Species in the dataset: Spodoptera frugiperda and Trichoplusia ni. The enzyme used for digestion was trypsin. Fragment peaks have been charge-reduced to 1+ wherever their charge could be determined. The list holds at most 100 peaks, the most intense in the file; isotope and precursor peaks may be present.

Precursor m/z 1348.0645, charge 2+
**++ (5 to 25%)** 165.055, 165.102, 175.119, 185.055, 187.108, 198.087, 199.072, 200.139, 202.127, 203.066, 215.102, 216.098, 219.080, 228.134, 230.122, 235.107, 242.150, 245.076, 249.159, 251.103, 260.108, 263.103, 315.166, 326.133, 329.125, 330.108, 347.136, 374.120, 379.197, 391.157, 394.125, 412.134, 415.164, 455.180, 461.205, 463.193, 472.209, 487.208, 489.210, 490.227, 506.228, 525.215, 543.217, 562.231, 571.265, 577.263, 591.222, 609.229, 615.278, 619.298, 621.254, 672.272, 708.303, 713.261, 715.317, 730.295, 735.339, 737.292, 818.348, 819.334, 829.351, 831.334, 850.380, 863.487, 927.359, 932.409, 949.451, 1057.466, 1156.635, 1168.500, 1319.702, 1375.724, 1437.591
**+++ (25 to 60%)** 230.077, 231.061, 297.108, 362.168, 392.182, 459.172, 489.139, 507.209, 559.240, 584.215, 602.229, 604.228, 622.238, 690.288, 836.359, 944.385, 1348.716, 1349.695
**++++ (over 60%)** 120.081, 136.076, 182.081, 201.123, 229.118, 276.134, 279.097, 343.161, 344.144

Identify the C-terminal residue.
The residue is tyrosine (Y).

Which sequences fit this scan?
1. VDFQSMQLDDEEIDNLYDIDDY 99%

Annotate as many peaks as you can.
120.081: imm. F, 136.076: imm. Y, 182.081: y1, 187.108: a2, 215.102: b2, 279.097: y2-H2O, 297.108: y2, 329.125: internal QSM-H2O, 343.161: internal IDN, 344.144: internal LDD, 347.136: internal QSM, 362.168: b3, 374.120: internal DEE, 392.182: internal LYD, 394.125: y3-H2O, 412.134: y3, 459.172: internal DIDD, 490.227: b4, 507.209: y4-H2O, 525.215: y4, 559.240: b5-H2O, 577.263: b5, 622.238: y5-H2O, 690.288: b6-H2O, 708.303: b6, 818.348: b7-H2O, 819.334: b7-NH3, 836.359: b7, 932.409: b8-NH3, 949.451: b8, 1437.591: b12